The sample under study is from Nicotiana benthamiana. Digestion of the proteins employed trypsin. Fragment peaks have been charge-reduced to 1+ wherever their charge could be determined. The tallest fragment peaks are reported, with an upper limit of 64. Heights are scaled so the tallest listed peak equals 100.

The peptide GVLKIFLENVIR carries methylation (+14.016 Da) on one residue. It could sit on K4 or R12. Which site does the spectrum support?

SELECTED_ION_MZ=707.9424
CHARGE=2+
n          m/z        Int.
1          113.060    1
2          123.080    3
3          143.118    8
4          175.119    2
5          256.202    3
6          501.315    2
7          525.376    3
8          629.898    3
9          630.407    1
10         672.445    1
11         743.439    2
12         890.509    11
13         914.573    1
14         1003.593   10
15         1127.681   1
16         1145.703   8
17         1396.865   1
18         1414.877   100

Modified at K4: GVLK(me)IFLENVIR. Fits K4, not R12: b5 at 525.376, y7 at 890.509 and y8 at 1003.593.

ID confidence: 0.90
Fragment matches:
1414.877 → precursor
890.509 → y7
1003.593 → y8
1145.703 → y9
629.898 → y10++
525.376 → b5
175.119 → y1
743.439 → y6
501.315 → y4
1127.681 → b10
672.445 → b6
914.573 → b8